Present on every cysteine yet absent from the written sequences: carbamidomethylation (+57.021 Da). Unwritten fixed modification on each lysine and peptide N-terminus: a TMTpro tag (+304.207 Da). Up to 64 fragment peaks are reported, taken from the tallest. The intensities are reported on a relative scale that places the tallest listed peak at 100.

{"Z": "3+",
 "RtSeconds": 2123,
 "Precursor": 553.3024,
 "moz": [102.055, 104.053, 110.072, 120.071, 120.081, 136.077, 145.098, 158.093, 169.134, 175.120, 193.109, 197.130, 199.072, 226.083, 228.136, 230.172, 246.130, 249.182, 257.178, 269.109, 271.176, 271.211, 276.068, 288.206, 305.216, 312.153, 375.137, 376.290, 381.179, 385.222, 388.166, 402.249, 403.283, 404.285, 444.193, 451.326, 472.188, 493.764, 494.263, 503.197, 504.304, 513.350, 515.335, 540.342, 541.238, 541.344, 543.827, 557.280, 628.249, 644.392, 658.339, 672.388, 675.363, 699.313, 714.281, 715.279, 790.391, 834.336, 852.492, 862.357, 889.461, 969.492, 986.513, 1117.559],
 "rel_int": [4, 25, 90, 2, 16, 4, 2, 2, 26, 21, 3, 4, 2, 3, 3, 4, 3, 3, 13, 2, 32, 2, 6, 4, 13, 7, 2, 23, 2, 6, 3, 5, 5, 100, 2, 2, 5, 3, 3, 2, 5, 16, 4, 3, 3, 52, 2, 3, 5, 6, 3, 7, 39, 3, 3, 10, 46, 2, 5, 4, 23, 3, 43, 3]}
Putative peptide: VHMPVDCINIR (99%)
Modifications: only the fixed ones
Chemical formula: C65[13C]7H121N19[15N]2O19S2
Error: +5.4 ppm
Share of listed intensity explained: 83%
Backbone bonds with an ion: 10 of 10
Protein match: Pleckstrin homology domain-containing family B member 2 (Plekhb2, Q9QZC7)
Organism: Mus musculus
Order not fixed by the main ion series: none
Fragment annotation: 104.053 -> M immonium, 110.072 -> H immonium, 158.093 -> y(1)-NH3, 169.134 -> int(PV-CO), 175.120 -> y(1), 197.130 -> int(PV), 228.136 -> int(IN), 269.109 -> int(HM), 271.176 -> b(2)++, 276.068 -> int(DC), 288.206 -> y(2), 305.216 -> whole tag, 375.137 -> int(VDC), 376.290 -> a(1), 385.222 -> b(4)++, 388.166 -> int(CIN), 402.249 -> y(3), 404.285 -> b(1), 472.188 -> int(PVDC), 493.764 -> y(8)++, 494.263 -> y(8)++ isotope, 503.197 -> int(DCIN), 513.350 -> a(2), 515.335 -> y(4), 541.344 -> b(2), 644.392 -> a(3), 658.339 -> y(5)-NH3, 672.388 -> b(3), 675.363 -> y(5), 699.313 -> int(PVDCIN), 790.391 -> y(6), 889.461 -> y(7), 969.492 -> y(8)-NH3, 986.513 -> y(8), 1117.559 -> y(9)

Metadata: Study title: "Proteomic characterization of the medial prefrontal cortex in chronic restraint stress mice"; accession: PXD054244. Sampled organism(s): Mus musculus. Recorded for this sample: material: medial prefrontal cortex. The digestion used trypsin. Acquisition was done on Orbitrap Fusion Lumos.